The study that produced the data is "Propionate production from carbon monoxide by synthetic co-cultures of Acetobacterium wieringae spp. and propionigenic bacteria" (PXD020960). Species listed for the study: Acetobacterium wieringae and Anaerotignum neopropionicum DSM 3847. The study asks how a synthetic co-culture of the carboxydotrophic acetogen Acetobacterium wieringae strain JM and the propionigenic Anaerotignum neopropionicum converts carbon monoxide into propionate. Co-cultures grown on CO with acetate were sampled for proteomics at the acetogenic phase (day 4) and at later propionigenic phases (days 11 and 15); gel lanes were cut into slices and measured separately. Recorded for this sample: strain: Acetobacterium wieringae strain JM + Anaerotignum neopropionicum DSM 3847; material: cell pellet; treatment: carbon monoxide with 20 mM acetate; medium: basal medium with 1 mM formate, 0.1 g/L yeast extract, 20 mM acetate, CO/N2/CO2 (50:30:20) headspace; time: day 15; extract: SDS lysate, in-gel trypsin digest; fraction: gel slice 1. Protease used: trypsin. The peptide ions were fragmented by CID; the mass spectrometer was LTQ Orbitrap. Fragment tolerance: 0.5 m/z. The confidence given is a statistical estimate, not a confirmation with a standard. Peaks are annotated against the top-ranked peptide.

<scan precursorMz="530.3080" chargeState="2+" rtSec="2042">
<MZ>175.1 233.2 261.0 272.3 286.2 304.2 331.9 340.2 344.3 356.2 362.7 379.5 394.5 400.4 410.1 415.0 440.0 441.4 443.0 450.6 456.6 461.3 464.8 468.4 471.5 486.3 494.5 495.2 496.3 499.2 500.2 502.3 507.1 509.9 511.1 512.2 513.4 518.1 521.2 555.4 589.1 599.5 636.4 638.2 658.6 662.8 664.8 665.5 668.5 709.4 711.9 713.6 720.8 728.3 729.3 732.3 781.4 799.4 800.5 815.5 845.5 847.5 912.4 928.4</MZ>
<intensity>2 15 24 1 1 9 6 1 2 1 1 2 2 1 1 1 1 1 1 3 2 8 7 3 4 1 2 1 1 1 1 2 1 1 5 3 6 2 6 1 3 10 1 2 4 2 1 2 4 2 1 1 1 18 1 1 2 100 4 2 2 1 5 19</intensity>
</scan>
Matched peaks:
m/z 799.4: y7
m/z 261.0: b2
m/z 928.4: b8
m/z 728.3: y6
m/z 233.2: a2
m/z 599.5: y5
m/z 304.2: a3
m/z 461.3: b4
m/z 464.8: b8^2+
m/z 521.2: parent-18^2+
m/z 912.4: y8
m/z 800.5: y7 M+1
m/z 589.1: b5
m/z 815.5: b7
m/z 729.3: y6 M+1
Hits: {"FLAEKPELL": 0.99}
PTMs: none
Calculated mass: 1058.6012 Da
Intensity explained: 71%
Bond coverage: 7 of 8
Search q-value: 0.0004
Protein match: Large ribosomal subunit protein uL13 (rplM, A0A1F2PM87)
Location: 95-103
Organism: Acetobacterium wieringae
Precursor neutral mass: 1058.601 Da
Peptide ends: one end was not made by the enzyme